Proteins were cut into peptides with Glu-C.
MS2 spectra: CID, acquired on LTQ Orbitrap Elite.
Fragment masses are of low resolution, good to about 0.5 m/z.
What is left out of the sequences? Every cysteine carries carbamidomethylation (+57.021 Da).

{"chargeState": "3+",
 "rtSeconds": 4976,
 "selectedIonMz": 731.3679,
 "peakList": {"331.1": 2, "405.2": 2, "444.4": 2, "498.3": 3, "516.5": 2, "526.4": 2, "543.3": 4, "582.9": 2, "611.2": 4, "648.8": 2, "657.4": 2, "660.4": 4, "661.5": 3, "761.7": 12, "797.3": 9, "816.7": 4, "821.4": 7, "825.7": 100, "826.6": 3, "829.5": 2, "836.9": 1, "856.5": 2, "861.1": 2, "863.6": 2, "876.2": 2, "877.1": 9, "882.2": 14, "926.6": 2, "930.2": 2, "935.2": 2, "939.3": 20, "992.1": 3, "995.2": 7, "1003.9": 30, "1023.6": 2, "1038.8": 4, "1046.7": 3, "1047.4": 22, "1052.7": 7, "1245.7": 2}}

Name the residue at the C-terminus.
Glutamate, written E.

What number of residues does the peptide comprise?
Residue count: 21.

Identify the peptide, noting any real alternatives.
VSENLGAAMVGRSVSSLEEKE, confident, 99%

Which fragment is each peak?
b5	543.3
y11²⁺	611.2
y12²⁺	660.4
y14²⁺	761.7
y15²⁺	797.3
y7	821.4
y16²⁺	825.7
y17²⁺	882.2
y18²⁺	939.3
y19²⁺	1003.9
y20²⁺	1047.4

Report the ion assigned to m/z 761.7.
m/z 761.7 is labelled y14²⁺, which refers to the last 14 residues (AMVGRSVSSLEEKE), charge 2+.

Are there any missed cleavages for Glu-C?
3, after E3, E18 and E19.